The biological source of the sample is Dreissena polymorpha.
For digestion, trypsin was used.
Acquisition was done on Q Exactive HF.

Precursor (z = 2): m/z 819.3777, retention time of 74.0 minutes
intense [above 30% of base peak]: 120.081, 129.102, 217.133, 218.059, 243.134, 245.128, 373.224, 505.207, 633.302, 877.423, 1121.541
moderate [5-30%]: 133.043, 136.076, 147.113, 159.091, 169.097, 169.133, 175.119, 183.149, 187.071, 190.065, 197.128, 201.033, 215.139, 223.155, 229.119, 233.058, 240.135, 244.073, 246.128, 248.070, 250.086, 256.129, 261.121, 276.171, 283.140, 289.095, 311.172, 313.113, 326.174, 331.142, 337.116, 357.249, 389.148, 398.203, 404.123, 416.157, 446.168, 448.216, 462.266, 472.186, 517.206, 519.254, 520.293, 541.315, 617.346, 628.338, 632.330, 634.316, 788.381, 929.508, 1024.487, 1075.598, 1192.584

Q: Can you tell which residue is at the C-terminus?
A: Alanine, i.e. A.

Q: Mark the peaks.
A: y2 +C[Carbamidomethyl]A at 250.086 | y3 +S at 337.116 | y5 +PA at 505.207 | y6 +K at 633.302 | y8 +PF at 877.423 | y9 +F at 1024.487 | y10 +P at 1121.541 | y11 +A at 1192.584 | b2 +GC[Carbamidomethyl] at 218.059 | b3 +L at 331.142 | b4 +D at 446.168 | b5 +A at 517.206 | a2 at 190.065 | internal-PAS at 256.129 | internal-PFK at 373.224 | internal-C[Carbamidomethyl]LD at 389.148 | internal-PASC[Carbamidomethyl] at 416.157 | internal-FPFK at 520.293 | internal-PFKPA at 541.315 | internal-PFPFK at 617.346 | immonium F at 120.081 | immonium C(cam) at 133.043

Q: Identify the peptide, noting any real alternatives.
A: GC[Carbamidomethyl]LDAPFPFKPASC[Carbamidomethyl]A (almost certain, 99%)

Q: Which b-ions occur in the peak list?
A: b2, b3, b4 and b5.